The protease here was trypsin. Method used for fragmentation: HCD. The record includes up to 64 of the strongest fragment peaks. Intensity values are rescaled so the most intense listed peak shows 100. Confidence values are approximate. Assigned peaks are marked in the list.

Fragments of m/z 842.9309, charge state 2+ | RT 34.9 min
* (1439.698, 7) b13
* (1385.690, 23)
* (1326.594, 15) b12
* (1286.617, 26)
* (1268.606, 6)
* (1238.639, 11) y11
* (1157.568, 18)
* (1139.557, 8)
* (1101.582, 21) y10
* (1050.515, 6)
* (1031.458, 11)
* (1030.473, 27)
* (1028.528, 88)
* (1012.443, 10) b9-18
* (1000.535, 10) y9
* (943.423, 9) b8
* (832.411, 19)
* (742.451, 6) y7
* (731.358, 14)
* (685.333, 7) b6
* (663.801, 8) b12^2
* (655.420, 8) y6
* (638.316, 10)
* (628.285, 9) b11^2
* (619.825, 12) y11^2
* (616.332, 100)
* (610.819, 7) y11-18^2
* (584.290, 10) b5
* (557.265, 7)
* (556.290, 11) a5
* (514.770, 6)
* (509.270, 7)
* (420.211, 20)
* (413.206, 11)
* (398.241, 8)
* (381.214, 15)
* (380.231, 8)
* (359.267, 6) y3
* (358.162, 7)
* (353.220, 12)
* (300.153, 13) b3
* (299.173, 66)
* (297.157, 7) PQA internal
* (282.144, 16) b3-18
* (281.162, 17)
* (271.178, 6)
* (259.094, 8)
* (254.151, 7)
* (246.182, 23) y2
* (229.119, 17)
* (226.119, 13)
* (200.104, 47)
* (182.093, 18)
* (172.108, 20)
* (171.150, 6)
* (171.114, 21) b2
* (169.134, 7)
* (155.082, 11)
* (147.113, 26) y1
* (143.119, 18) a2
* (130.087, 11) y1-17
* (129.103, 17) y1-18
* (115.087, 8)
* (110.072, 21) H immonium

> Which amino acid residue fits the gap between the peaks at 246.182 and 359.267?
The interval measures 113.085 and matches leucine or isoleucine (L/I), residue mass 113.084.

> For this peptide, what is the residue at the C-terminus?
Lysine (K).

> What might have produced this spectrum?
GIEFHTEESPQAIVK
Confidence in the match: secure, 99%
Competing matches: none close
Apparently also in the isolation window: QAVVEEPVTDPVSGEK (2+), giving b2 200.104, b3 299.173, b4 398.241, y4 420.211, y6 616.332, y7 731.358, y8 832.411, y10 1028.528, y11 1157.568, y12 1286.617, y13 1385.690